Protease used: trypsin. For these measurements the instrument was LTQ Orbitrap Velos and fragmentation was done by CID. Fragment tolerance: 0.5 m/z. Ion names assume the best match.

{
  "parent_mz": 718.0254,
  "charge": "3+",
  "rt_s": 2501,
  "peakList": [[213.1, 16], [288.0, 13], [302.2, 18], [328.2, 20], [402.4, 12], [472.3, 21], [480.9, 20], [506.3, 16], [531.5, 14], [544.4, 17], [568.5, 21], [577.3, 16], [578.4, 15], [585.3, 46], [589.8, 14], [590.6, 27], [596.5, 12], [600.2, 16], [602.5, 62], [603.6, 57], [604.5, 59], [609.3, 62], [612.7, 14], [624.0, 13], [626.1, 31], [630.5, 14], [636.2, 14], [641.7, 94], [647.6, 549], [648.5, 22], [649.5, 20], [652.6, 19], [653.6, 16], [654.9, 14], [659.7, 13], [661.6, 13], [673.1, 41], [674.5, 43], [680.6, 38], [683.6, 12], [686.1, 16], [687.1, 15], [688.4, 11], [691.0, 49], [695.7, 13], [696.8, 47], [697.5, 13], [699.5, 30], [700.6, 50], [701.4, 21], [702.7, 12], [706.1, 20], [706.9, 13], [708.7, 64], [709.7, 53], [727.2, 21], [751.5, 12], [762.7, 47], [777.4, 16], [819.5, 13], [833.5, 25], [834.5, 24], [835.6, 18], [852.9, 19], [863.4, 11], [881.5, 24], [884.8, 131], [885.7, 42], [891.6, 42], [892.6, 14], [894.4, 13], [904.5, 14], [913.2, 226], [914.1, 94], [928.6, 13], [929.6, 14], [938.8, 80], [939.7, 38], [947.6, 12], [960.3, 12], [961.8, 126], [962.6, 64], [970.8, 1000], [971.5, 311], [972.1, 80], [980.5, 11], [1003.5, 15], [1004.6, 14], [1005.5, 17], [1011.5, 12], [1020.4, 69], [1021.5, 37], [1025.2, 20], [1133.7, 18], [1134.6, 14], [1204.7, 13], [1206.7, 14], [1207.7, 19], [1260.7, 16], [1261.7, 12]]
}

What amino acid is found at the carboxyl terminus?
K, that is, lysine.

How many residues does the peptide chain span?
20 residues long.

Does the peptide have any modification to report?
Yes. The peptide carries the following: oxidation on M6 and oxidation on M8.

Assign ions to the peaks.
{"y18 2+": 970.8, "y18 3+": 647.6, "y17 2+": 913.2, "y16 2+": 884.8, "y18-H2O 2+ or y18-NH3 2+": 961.8, "y18-H2O 3+ or y18-NH3 3+": 641.7, "y6": 602.5, "y14 2+": 762.7, "y6-NH3": 585.3, "b3": 328.2, "y9 2+": 480.9}

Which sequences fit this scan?
LVDGPM(+15.99)AM(+15.99)VFVKDDPVATSK
Match confidence: near certain

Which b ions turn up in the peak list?
b3.

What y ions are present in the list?
y6, y9, y14, y16, y17 and y18.